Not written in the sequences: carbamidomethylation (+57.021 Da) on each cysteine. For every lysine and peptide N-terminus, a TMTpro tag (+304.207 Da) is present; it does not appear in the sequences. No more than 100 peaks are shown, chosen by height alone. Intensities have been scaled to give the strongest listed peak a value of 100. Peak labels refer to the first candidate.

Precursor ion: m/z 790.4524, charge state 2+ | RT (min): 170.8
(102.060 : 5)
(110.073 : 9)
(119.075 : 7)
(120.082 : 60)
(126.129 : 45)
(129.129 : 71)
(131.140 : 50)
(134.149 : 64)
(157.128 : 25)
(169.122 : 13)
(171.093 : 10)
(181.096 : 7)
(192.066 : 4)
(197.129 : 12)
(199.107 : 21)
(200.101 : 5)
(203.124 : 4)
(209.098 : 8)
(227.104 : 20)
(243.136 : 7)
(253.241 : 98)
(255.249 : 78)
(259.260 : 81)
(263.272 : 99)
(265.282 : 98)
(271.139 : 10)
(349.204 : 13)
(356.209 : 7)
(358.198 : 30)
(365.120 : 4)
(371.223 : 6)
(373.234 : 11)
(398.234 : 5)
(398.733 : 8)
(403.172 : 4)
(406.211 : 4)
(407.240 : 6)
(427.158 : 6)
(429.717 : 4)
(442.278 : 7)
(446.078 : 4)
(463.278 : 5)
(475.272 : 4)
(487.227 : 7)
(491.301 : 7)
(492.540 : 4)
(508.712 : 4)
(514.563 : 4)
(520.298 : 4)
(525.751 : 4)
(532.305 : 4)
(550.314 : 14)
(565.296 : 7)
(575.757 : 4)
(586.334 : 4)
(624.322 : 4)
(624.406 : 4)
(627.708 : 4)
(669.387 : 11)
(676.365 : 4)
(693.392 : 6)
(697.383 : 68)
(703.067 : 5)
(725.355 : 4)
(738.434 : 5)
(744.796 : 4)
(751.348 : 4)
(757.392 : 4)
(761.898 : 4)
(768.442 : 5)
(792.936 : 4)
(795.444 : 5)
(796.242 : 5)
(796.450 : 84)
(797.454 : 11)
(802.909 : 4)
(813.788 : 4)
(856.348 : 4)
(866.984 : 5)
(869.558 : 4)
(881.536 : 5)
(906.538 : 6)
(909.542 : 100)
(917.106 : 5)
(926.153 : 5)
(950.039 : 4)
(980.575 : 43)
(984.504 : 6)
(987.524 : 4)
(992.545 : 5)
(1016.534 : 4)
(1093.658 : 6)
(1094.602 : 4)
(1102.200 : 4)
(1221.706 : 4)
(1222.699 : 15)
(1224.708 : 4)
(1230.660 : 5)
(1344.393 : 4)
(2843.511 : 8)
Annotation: 120.08 imm F, 126.13 reporter ion, 129.13 reporter ion, 131.14 reporter ion, 134.15 reporter ion, 243.14 y2-H2O, 358.20 y3, 463.28 b2, 532.31 b3-H2O, 550.31 b3, 669.39 a4, 697.38 b4, 796.45 b5, 797.45 b5 M+1, 881.54 a6, 909.54 b6, 980.58 b7, 1093.66 b8, 1222.70 b9
Rank 1: ASSFVLALEPEL (confidence 99%)
Modified residues: only the fixed ones | Elemental formula: C67[13C]7H119N13[15N]2O22 | Theoretical neutral mass: 1578.8830 Da | Intensity explained: 43% | Cleavages seen: 8 of 11 | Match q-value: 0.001 | Protein match: Dolichyl-diphosphooligosaccharide--protein glycosyltransferase subunit 1 (Rpn1, G3HID0) | Protein's organism: Cricetulus griseus | Residues the ladder does not order: A1-S2, P10-L12

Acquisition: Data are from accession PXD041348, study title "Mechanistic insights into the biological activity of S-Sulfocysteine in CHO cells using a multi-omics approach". Organism(s): Cricetulus griseus. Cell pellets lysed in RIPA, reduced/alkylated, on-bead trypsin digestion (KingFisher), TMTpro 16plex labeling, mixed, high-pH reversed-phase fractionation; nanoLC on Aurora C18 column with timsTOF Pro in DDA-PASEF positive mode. The proteins were cleaved with trypsin. The instrument was timsTOF Pro.